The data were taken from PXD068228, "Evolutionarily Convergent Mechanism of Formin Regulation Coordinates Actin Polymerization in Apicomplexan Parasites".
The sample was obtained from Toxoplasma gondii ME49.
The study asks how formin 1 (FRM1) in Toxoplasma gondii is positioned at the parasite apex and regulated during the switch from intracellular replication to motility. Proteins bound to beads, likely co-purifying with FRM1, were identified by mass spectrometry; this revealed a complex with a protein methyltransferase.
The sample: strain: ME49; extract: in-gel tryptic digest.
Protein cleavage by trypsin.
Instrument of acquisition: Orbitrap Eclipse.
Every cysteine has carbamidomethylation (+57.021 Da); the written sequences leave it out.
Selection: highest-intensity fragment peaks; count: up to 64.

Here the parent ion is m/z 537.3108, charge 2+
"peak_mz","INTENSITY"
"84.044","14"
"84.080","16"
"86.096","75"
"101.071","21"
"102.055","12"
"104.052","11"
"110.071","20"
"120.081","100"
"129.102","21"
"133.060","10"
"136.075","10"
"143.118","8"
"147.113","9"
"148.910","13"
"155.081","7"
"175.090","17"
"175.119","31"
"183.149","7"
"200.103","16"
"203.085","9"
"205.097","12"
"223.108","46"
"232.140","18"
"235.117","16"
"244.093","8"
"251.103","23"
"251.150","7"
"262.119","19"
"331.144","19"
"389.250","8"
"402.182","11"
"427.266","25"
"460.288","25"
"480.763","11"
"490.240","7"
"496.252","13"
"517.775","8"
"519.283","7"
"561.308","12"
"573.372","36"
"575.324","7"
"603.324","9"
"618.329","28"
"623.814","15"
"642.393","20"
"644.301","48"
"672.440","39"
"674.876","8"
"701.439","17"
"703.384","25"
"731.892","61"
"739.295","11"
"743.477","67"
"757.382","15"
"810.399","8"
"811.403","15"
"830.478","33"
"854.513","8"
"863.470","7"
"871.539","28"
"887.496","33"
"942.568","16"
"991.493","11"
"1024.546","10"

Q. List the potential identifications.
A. {"MAQAVLATLR": "99%"}

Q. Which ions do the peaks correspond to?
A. 175.119 y1, 389.250 y3, 460.288 y4, 573.372 y5, 672.440 y6, 743.477 y7, 871.539 y8, 942.568 y9, 203.085 b2, 331.144 b3, 402.182 b4, 854.513 y8-NH3, 427.266 y8-H2O(2+), 175.090 a2, 84.044 immonium Q-NH3, 86.096 immonium L/I, 101.071 immonium Q, 104.052 immonium M
Likely also present: FGGLGGPHGSTPGISIR, 3+, precursor 537.29. Ions: 205.097 b2, 262.119 b3, 642.393 y6, 830.478 y8, 887.496 y9, 1024.546 y10